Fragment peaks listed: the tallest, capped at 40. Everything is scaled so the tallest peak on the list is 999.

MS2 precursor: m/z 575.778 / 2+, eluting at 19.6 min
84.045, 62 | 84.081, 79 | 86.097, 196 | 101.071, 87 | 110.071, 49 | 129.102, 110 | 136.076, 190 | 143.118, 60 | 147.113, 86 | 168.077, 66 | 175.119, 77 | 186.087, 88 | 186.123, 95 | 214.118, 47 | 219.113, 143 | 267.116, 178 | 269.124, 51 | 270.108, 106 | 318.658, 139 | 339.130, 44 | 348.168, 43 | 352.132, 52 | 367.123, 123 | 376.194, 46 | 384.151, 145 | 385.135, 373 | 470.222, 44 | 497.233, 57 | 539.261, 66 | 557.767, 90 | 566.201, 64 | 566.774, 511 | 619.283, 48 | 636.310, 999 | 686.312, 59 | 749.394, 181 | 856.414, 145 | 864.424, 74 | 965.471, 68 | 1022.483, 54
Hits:
1) QGTDLPYNSR [confident, 99%]
Mods: none; Chemical formula: C48H75N15O18; Calculated mass: 1149.5415 Da; Bonds covered: 8 of 9; Protein: Basement membrane-specific heparan sulfate proteoglycan core protein (PSYICH_LOCUS13547, A0A9P0D2X8); Residues: 2687-2696; Order taken from the database: N8-S9
Assignments: imm(Q-NH3) 84.045 | imm(L/I) 86.097 | a1 101.071 | imm(Y) 136.076 | b2-H2O 168.077 | y1 175.119 | b2 186.087 | b3-H2O 269.124 | b3-NH3 270.108 | y5++ 318.658 | y3 376.194 | b4-H2O 384.151 | b4-NH3 385.135 | b5-H2O 497.233 | y4 539.261 | precursor-H2O++ 566.774 | y5-NH3 619.283 | y5 636.310 | y6 749.394 | y7 864.424 | y8 965.471 | y9 1022.483

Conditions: Source species: Psylliodes chrysocephalus. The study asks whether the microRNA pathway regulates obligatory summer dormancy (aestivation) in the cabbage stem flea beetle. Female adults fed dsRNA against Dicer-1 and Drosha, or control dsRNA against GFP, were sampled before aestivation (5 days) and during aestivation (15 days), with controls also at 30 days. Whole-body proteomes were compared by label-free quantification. Conditions of this sample: material: whole body, adult females (pool of 4). Digestion of the proteins employed trypsin. These are HCD spectra acquired on Q Exactive.